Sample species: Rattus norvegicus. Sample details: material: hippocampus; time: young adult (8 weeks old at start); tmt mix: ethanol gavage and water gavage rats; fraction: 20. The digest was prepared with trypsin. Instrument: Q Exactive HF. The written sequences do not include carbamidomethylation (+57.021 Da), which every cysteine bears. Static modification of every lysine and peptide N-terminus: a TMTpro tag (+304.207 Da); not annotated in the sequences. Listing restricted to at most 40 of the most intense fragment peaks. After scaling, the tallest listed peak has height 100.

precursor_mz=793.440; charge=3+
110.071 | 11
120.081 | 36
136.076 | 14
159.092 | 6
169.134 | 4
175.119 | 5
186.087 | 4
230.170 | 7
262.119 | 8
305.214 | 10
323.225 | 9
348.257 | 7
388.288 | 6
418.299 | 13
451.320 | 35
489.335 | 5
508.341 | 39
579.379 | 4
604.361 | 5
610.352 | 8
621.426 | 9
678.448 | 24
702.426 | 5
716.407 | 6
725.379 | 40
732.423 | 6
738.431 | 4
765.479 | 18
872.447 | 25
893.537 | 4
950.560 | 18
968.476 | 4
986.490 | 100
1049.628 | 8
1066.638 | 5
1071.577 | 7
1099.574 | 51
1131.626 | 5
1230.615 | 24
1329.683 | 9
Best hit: TGFDFNIMVVGQSGLGK (very strong)
Monoisotopic mass: 2377.2961 Da | Matched intensity: 79% | Bond coverage: 14 of 16 | Measured neutral mass: 2377.298 Da
Explained peaks: 451.320 [y1], 508.341 [y2], 621.426 [y3], 678.448 [y4], 765.479 [y5], 893.537 [y6], 950.560 [y7], 1049.628 [y8], 610.352 [b3], 725.379 [b4], 872.447 [b5], 986.490 [b6], 1099.574 [b7], 1230.615 [b8], 1329.683 [b9], 968.476 [b6-H2O], 1071.577 [a7], 186.087 [internal GQ], 262.119 [internal FN], 120.081 [imm F], 305.214 [tag ion]